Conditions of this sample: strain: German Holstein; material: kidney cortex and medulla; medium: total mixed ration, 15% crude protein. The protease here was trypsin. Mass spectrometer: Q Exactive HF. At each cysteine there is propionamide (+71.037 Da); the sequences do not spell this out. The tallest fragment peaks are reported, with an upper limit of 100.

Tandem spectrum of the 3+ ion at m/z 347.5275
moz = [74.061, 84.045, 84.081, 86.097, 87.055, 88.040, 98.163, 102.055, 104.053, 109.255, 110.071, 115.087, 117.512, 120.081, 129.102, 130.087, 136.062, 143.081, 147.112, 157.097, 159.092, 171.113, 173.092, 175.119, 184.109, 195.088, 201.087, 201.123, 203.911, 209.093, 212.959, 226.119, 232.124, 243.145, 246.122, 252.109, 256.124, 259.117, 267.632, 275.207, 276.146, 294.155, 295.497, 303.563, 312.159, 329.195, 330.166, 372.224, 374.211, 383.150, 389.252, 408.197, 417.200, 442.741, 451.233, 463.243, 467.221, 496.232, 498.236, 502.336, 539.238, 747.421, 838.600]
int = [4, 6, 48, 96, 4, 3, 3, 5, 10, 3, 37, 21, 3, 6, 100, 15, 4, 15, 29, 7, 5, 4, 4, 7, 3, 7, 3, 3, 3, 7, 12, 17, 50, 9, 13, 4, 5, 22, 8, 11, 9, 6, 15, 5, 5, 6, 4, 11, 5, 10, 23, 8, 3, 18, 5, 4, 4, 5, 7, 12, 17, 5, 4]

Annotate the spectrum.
{"147.112": "y1", "74.061": "y1(2+)", "275.207": "y2", "389.252": "y3", "502.336": "y4", "747.421": "y7", "374.211": "y7(2+)", "442.741": "y8(2+)", "295.497": "y8(3+)", "157.097": "b2", "294.155": "b3", "408.197": "b5", "539.238": "b6", "130.087": "y1-NH3", "372.224": "y3-NH3", "276.146": "b3-H2O", "129.102": "a2", "195.088": "HG internal", "243.145": "NK internal", "252.109": "HGG internal", "383.150": "HGGM internal", "84.081": "Imm-K-NH3", "86.097": "Imm-L/I", "87.055": "Imm-N", "104.053": "Imm-M", "110.071": "Imm-H"}

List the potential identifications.
GVHGGMINKK, 99%